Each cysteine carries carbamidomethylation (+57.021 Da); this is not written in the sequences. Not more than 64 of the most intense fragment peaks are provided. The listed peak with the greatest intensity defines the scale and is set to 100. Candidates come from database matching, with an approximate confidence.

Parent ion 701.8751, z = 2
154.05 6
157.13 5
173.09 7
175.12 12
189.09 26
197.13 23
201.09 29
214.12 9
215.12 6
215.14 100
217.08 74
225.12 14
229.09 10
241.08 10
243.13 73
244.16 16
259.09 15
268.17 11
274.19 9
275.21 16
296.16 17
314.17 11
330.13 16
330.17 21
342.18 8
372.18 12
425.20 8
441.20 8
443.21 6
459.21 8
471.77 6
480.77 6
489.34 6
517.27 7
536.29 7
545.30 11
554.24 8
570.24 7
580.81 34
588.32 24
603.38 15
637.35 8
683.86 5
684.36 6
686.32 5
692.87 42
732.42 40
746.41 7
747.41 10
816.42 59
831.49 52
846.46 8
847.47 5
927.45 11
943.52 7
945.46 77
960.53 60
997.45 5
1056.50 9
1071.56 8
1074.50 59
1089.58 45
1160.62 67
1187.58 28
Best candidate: ELAEEVENTIKK (high)
Modified residues: none | Formula: C60H103N15O23 | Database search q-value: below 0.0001 | Protein: DUF302 domain-containing protein (aq_598, O66857) | Residues: 112-123 | Protein's organism: Aquifex aeolicus | Order not shown by the fragments: T9-I10
Fragment matches: 275.21 -> y2 +KK, 489.34 -> y4 +TI, 603.38 -> y5 +N, 732.42 -> y6 +E, 831.49 -> y7 +V, 960.53 -> y8 +E, 480.77 -> y8^2+, 1089.58 -> y9 +E, 545.30 -> y9^2+, 1160.62 -> y10 +A, 580.81 -> y10^2+, 637.35 -> y11^2+ +L, 243.13 -> b2 +EL, 314.17 -> b3 +A, 443.21 -> b4 +E, 943.52 -> y8-NH3, 471.77 -> y8-H2O^2+, 1071.56 -> y9-H2O, 536.29 -> y9-H2O^2+, 225.12 -> b2-H2O, 296.16 -> b3-H2O, 425.20 -> b4-H2O, 554.24 -> b5-H2O, 997.45 -> b9-H2O, 215.14 -> a2, 692.87 -> precursor-H2O^2+, 173.09 -> int(AE-CO), 201.09 -> int(AE), 241.08 -> int(EE-H2O), 259.09 -> int(EE), 330.13 -> int(AEE)
Looks chimeric with: SELEEIDANEVR, 2+, precursor 702.34. Ions: 175.12 -> y1, 217.08 -> b2, 274.19 -> y2, 330.17 -> b3, 459.21 -> b4, 517.27 -> y4, 816.42 -> y7, 945.46 -> y8, 1074.50 -> y9, 1187.58 -> y10

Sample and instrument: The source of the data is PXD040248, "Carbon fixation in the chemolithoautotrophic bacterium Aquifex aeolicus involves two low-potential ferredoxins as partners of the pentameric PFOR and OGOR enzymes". Source species: Aquifex aeolicus. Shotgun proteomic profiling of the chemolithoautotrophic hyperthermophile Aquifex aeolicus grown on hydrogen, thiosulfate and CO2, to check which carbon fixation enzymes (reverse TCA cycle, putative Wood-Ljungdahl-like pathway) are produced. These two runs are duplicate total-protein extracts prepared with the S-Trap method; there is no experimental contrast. Digestion: trypsin. Mass spectrometer Q Exactive, fragmentation HCD.